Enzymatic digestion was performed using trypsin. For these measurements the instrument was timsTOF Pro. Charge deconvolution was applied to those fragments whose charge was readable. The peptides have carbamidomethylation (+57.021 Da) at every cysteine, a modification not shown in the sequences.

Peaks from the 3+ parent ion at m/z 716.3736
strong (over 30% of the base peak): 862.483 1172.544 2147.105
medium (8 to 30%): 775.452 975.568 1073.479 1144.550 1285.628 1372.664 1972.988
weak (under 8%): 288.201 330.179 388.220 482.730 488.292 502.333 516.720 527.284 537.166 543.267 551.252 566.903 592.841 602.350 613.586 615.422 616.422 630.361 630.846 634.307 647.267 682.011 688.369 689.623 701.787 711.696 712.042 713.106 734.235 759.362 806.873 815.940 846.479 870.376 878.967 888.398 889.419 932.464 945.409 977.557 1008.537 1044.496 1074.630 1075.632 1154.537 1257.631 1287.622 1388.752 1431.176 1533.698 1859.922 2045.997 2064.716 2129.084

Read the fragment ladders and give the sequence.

The precursor's neutral mass is 2146.099 Da, given m/z 716.3736 and charge 3+.

y-ion ladder, read starting at the C-terminus, from H2O plus a proton (19.018):
y2 288.201: +269.183 = a gap that fits L/I + R (order open)
y 502.333: +214.132 = a gap that fits L/I + T (order open)
y 615.422: +113.089 = L/I
y 775.452: +160.030 = C(+57.02)
y 862.483: +87.031 = S
y 975.568: +113.085 = L/I
y 1074.630: +99.062 = V
y 1388.752: +314.122 = a gap that fits Q + W (order open)
From the end of the y ladder to the whole peptide (MH+): 758.35 = an unread stretch

Beginning at a proton (1.007), read the b ions from the N-terminus:
b 759.362: +758.355 = an unread stretch
b 888.398: +129.036 = E
b 945.409: +57.011 = G
b 1073.479: +128.070 = Q
b 1172.544: +99.065 = V
b 1285.628: +113.084 = L/I
b 1372.664: +87.036 = S
b 1859.922: +487.258 = an unread stretch
b 1972.988: +113.066 = L/I
MH+ minus water minus the last b ion: 156.11 = R

That gives [gap 758.355]EGQVLSCL[gap 214.132]LR; these steps do not settle the rest. L stands for leucine or isoleucine, which have the same mass.

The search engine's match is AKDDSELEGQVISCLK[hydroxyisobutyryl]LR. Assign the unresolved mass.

Gap 758.355 -> AKDDSEL (758.345)
Gap 214.132 -> K[hydroxyisobutyryl] (214.132)
Whole peptide: calculated 2146.094 Da, measured 2146.099.

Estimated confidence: probable, 90%
Labelled peaks:
288.201 y2
488.292 y7²⁺
502.333 y3
592.841 y9-H2O²⁺
615.422 y4
630.361 y10²⁺
634.307 b12-H2O²⁺
759.362 b7
775.452 y5
815.940 y13²⁺
862.483 y6
870.376 b8-H2O
888.398 b8
945.409 b9
975.568 y7
1073.479 b10
1074.630 y8
1075.632 y8 M+1
1144.550 a11
1154.537 b11-H2O
1172.544 b11
1257.631 a12
1285.628 b12
1372.664 b13
1388.752 y11
1859.922 b16
1972.988 b17
2147.105 p